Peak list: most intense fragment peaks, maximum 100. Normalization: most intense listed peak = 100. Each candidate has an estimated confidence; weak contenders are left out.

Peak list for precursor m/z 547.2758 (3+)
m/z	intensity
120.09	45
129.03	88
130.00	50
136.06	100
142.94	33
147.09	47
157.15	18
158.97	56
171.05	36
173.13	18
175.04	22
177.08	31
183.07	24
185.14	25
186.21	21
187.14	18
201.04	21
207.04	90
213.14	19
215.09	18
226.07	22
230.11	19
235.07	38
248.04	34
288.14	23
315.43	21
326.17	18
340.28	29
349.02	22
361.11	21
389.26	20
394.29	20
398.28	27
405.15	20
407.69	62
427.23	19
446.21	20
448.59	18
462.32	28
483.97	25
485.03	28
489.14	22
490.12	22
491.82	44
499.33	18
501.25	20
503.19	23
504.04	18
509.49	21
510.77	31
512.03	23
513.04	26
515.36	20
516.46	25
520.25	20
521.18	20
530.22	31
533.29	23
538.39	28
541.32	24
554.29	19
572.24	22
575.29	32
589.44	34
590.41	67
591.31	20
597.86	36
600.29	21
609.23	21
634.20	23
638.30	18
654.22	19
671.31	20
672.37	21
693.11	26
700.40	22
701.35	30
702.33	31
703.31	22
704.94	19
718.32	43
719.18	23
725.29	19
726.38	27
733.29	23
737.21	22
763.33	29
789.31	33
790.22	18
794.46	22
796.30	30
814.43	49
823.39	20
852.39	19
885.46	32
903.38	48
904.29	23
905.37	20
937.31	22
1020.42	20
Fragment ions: 147.09 = y1; 248.04 = y2; 361.11 = y3; 590.41 = y5; 718.32 = y6; 789.31 = y7; 903.38 = y8; 235.07 = b2; 737.21 = b6; 129.03 = y1-H2O; 230.11 = y2-H2O; 572.24 = y5-H2O; 405.15 = b4-H2O; 207.04 = a2; 609.23 = b5 or y10++; 136.06 = Y immonium; 158.97 = W immonium; 591.31 = y5 iso1; 719.18 = y6 iso1; 790.22 = y7 iso1; 904.29 = y8 iso1
Putative peptide: AYSTWQNAQQTLTK 0.99
Modifications: none
Calculated mass: 1638.8002 Da
Mass error: +3.3 ppm
Explained intensity: 30%
Backbone bonds with an ion: 8 of 13
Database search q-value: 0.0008
Protein: Sorting nexin-2 (A0A913Y7U5)
Location: 373-386

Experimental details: Biological source: Exaiptasia diaphana. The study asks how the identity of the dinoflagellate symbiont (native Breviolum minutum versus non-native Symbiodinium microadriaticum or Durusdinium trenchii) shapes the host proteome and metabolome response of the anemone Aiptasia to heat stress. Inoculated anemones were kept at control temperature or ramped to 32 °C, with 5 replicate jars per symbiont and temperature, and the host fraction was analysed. Conditions of this sample: material: host tissue fraction (symbionts removed). Proteins were cut into peptides with trypsin. Note that the data were acquired on Orbitrap Fusion Lumos with HCD fragmentation. Fragment tolerance: 0.5 m/z.